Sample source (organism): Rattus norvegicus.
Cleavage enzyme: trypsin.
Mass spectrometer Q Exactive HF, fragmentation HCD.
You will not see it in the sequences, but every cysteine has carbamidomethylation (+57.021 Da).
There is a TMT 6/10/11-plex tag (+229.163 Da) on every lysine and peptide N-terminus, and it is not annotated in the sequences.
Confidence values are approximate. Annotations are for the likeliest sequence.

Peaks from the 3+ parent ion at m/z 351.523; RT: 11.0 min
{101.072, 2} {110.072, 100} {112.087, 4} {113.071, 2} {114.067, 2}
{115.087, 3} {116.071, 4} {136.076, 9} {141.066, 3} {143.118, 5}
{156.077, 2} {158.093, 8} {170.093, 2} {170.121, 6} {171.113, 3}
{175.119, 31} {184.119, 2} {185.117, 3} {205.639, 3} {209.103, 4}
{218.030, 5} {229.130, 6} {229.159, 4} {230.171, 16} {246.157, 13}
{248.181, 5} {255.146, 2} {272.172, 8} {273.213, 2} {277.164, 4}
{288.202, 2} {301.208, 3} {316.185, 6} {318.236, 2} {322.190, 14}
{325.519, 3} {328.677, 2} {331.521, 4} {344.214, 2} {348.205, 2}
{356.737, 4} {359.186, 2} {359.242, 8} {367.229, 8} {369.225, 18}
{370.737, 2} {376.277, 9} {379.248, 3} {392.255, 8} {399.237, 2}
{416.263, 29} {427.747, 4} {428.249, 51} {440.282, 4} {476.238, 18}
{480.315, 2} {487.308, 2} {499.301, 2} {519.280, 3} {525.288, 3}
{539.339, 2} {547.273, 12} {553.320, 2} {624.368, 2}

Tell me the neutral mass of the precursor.
Multiplying (m/z − 1.00728) by 3 gives a neutral mass of 1051.547 Da.

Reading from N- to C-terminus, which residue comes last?
That is arginine (R).

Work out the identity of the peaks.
{"175.12": "y1", "272.17": "y2", "369.23": "y3", "185.12": "y3²⁺", "476.24": "b2", "547.27": "b3", "158.09": "y1-NH3", "255.15": "y2-NH3", "519.28": "a3", "209.10": "internal-AH", "110.07": "imm H", "112.09": "imm R-NH3", "230.17": "cleaved tag"}

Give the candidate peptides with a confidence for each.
{"MDAHPPR": 0.98}